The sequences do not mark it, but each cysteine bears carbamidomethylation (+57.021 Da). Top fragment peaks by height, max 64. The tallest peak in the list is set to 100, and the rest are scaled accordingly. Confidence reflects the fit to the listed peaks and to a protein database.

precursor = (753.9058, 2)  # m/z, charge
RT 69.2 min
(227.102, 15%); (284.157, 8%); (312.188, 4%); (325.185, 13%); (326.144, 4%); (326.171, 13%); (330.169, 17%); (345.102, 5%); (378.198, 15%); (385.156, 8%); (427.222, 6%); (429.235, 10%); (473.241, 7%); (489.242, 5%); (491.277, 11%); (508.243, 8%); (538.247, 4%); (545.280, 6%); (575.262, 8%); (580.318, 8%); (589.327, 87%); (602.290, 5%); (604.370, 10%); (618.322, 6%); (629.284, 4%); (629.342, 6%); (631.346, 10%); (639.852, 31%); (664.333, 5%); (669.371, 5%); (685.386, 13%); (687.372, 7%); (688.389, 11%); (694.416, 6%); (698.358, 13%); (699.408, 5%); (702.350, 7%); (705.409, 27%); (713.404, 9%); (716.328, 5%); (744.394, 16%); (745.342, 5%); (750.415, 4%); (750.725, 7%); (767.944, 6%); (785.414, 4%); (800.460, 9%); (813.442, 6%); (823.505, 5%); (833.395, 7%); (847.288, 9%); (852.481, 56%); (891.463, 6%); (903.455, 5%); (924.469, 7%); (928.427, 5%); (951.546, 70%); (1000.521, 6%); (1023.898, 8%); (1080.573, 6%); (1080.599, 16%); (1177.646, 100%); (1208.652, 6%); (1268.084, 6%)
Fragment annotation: 378.198 y(4)+; 491.277 y(5)+; 604.370 y(6)+; 705.409 y(7)+; 852.481 y(8)+; 951.546 y(9)+; 1080.599 y(10)+; 1177.646 y(11)+; 589.327 y(11)++; 639.852 y(12)++; 330.169 b(3)+; 427.222 b(4)+; 903.455 b(8)+; 688.389 y(7)-NH3+; 580.318 y(11)-H2O++; 631.346 y(12)-NH3++; 538.247 b(5)-H2O+; 227.102 int. PE; 326.171 int. PEV; 473.241 int. PEVF; 687.372 int. PEVFTL
First choice: DLTPEVFTLLGSSK
Estimated confidence: 99%
Chemical formula: C68H111N15O23 | Intensity explained: 64% | Backbone bonds with an ion: 9 of 13 | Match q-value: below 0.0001 | Residues whose order the peaks leave open: D1-L2, G11-K14

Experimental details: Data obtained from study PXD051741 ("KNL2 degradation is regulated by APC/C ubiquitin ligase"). The sample material stems from Arabidopsis thaliana. Experimental condition: extract: IgG bead affinity purification, in-gel tryptic digest. The protease here was trypsin. Spectrometer: maXis.